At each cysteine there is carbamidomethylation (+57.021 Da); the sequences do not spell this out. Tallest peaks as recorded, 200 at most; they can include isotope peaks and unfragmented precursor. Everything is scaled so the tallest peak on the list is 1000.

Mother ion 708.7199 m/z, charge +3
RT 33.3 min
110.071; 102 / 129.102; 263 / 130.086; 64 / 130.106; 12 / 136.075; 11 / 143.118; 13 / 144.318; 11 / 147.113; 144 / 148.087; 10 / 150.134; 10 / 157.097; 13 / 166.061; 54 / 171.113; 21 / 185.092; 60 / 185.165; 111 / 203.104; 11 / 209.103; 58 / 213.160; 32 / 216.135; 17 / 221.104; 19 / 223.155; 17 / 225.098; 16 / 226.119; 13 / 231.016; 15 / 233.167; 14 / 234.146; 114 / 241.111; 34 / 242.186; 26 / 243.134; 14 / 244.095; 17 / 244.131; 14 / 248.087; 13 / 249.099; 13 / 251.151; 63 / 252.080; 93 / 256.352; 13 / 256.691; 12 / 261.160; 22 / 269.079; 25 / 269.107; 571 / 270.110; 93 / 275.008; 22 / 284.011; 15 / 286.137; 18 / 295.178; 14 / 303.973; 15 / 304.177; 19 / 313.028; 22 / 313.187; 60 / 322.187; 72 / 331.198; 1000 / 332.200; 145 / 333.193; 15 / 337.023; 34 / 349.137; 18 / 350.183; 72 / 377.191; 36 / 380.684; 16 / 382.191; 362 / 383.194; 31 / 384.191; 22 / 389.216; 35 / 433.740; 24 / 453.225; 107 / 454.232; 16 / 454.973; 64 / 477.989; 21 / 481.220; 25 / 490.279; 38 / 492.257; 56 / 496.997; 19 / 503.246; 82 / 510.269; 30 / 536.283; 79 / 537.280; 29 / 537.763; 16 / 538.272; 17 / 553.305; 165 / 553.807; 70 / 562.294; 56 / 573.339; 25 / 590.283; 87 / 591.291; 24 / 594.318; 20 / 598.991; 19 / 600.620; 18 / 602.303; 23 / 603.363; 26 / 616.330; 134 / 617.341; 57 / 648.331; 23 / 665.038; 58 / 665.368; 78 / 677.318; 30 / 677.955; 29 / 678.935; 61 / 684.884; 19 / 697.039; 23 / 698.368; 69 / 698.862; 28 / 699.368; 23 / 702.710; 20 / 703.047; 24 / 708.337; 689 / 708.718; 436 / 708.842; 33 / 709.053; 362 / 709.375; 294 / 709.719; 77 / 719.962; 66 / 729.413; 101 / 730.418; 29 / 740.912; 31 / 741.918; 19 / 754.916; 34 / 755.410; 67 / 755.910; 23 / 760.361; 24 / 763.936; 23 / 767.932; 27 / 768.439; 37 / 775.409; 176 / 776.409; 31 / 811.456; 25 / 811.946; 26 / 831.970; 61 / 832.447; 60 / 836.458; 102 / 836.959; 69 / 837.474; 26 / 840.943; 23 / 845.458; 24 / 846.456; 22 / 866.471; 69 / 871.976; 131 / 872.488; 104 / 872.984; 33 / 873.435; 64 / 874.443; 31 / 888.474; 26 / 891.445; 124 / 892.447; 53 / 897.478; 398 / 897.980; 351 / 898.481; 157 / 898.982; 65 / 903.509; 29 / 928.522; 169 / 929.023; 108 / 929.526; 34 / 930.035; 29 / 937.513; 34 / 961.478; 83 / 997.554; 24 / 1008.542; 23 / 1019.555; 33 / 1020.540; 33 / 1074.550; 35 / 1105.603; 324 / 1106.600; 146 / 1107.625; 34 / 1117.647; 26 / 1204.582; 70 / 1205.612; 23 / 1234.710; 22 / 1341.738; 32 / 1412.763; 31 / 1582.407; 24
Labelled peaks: y1 147.113; y2 234.146; y3 331.198; y5 503.246; y6 616.330; y7 729.413; y8 866.471; y8++ 433.740; y9 937.513; y10 1008.542; y11 1105.603; y11++ 553.305; y12++ 617.341; y15++ 767.932; y16++ 836.458; y17++ 871.976; y18++ 928.522; y19+++ 665.038; b2 269.107; b3 382.191; b4 453.225; b5 590.283; b6 677.318; b8 891.445; b9 1019.555; b9++ 510.269; b11++ 594.318; b13++ 698.368; b14++ 754.916; b15++ 811.456; b17++ 897.478; y1-H2O 129.102; y1-NH3 130.086; y2-H2O 216.135; y3-H2O 313.187; y3-H2O++ 157.097; y13-NH3++ 665.368; b7-H2O 760.361; b7-H2O++ 380.684; b8-H2O 873.435; b17-H2O++ 888.474; a2 241.111; a5 562.294; parent-H2O+++ 702.710; parent+++ 708.718; internal-IG-CO 143.118; internal-IG 171.113; internal-PS 185.092; internal-AH 209.103; internal-HL-CO 223.155; internal-HS 225.098; internal-LK 242.186; internal-HL 251.151; internal-GDP 270.110; internal-IGD 286.137; internal-HLA 322.187; internal-PAAH 377.191; internal-IGDP 383.194; internal-PAAHL 490.279; internal-PAAHLI 603.363; H immonium 110.071; y1-H2O iso1 130.106; y3 iso1 332.200; b4 iso1 454.232; y11++ iso1 553.807; b5 iso1 591.291; parent-H2O+++ iso1 703.047; parent+++ iso1 709.053; y7 iso1 730.418; y15++ iso1 768.439; y16++ iso1 836.959; b8-H2O iso1 874.443; b8 iso1 892.447; b17++ iso1 897.980; b17++ iso2 898.481; b17++ iso3 898.982; y18++ iso1 929.023; y18++ iso2 929.526; y18++ iso3 930.035; y11 iso1 1106.600
Call: MHLAHSTLKPAAHLIGDPSK
How sure: almost certain, 99%
Modified residues: none
Chemical formula: C94H154N28O26S
Mass error: +3.2 ppm
Intensity explained: 68%
Bond coverage: 17 of 19
Source protein: Lymphotoxin-alpha (LTA, P01374)
Protein's organism: Homo sapiens
Observed mass: 2123.138 Da
Residues the ladder does not order: T7-L8, G16-D17

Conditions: The specimen is from Homo sapiens. Protein cleavage by trypsin. Which fragmentation method? HCD.